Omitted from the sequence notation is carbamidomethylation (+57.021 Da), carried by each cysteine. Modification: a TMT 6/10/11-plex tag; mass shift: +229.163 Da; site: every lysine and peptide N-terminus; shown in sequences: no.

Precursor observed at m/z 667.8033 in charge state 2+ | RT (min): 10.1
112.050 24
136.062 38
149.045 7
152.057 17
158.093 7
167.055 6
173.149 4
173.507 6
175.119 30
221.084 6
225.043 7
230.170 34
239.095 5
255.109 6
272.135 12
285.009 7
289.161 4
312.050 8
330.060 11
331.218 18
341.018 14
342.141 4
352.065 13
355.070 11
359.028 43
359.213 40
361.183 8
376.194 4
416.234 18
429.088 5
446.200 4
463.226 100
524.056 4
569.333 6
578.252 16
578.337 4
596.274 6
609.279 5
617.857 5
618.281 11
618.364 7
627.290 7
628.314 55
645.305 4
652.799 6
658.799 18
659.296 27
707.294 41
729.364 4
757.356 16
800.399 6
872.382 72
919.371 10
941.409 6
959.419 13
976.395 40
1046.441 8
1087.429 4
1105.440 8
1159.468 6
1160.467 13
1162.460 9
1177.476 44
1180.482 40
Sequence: EGPDEDSSNR (0.99)
Elemental formula: C49[13C]4H84N15[15N]O24; Bond coverage: 8 of 9; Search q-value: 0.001; Species: Homo sapiens; Peptide ends: one end was not made by the enzyme
Marked peaks: 158.093 (y1-NH3), 175.119 (y1), 230.170 (intact tag), 272.135 (y2-NH3), 289.161 (y2), 331.218 (a1), 359.213 (b1), 376.194 (y3), 416.234 (b2), 446.200 (y4-NH3), 463.226 (y4), 578.252 (y5), 628.314 (b4), 658.799 (precursor-H2O 2+), 659.296 (precursor-NH3 2+), 707.294 (y6), 729.364 (a5), 757.356 (b5), 872.382 (b6), 919.371 (y8), 941.409 (b7-H2O), 959.419 (b7), 976.395 (y9), 1046.441 (b8)

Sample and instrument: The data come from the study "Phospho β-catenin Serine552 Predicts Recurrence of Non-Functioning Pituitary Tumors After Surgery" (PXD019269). Organism(s): Homo sapiens. Recorded for this sample: material: pituitary tumour tissue; clinical group: non-functioning pituitary tumour; extract: TiO2 phosphopeptide enrichment; tmt channels: non-invasive/non-recurrent (126), invasive (127, 129), recurrent (130); fraction: bRPLC fraction 6. Proteins were cut into peptides with trypsin. Instrument = LTQ Orbitrap; fragmentation = HCD.